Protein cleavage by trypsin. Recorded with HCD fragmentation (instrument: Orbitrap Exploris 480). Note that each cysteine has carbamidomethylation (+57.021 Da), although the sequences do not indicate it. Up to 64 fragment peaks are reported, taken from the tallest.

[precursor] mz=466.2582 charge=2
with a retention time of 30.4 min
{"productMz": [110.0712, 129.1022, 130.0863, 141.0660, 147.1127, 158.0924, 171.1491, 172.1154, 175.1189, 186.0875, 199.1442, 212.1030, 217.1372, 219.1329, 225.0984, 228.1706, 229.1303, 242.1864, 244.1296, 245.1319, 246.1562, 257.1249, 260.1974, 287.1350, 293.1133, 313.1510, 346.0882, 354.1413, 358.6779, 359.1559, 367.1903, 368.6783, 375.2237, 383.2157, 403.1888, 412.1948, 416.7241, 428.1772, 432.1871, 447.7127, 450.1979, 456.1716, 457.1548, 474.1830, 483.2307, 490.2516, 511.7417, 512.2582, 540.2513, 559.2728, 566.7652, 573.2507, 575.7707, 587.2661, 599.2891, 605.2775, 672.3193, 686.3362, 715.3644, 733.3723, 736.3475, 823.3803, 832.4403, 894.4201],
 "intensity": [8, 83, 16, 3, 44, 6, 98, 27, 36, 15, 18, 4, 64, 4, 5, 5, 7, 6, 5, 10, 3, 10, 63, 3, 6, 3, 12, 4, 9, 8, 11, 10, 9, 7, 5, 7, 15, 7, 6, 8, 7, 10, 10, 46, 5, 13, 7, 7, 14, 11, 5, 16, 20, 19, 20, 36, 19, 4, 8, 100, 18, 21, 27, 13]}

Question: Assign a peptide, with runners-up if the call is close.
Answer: VVKDDDIK, probability 0.99

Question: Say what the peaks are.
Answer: 129.1022 y_1-H2O; 130.0863 y_1-NH3; 147.1127 y_1; 171.1491 a_2; 199.1442 b_2; 228.1706 internal VK; 242.1864 y_2-H2O; 244.1296 internal KD; 260.1974 y_2; 346.0882 internal DDD; 358.6779 y_6-NH3²⁺; 359.1559 internal KDD; 367.1903 y_6²⁺; 375.2237 y_3; 416.7241 y_7²⁺; 474.1830 internal KDDD; 490.2516 y_4; 587.2661 y_5-H2O; 605.2775 y_5; 672.3193 b_6; 715.3644 y_6-H2O; 733.3723 y_6; 832.4403 y_7

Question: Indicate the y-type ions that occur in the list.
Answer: y1, y2, y3, y4, y5, y6 and y7.